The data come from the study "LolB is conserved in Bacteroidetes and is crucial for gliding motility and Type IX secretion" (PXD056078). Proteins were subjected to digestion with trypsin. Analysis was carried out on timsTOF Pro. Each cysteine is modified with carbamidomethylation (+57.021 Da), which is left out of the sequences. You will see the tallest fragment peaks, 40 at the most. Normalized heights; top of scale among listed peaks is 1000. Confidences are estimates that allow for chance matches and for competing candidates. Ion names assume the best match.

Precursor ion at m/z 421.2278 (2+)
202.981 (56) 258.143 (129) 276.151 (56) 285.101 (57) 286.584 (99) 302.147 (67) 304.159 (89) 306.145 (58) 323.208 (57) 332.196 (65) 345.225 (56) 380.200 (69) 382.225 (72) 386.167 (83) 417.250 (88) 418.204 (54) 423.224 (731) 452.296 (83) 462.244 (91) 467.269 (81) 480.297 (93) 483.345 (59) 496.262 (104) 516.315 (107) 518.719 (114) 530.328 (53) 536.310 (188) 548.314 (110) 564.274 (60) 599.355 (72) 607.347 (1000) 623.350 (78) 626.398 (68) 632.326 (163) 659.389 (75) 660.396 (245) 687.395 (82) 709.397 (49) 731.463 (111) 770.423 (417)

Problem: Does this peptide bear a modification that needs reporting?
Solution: No, there is none to report.

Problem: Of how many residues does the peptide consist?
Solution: The peptide has 7 residues.

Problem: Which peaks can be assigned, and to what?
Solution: 258.143 (y2-H2O), 306.145 (b3), 332.196 (internal-ALF), 423.224 (y3), 536.310 (y4), 607.347 (y5)

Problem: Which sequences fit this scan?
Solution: AYALFEK
Certainty: 99%

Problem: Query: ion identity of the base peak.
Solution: The ion observed at m/z 607.347 is y5. It represents the last 5 residues (ALFEK), charge 1+.

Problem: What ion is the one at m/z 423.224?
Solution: mz=423.224; ion=y3; description=the last 3 residues (FEK), charge 1+

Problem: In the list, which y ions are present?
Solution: y3, y4 and y5.

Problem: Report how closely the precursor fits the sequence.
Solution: The theoretical m/z is 421.2264, which gives an error of +3.4 ppm.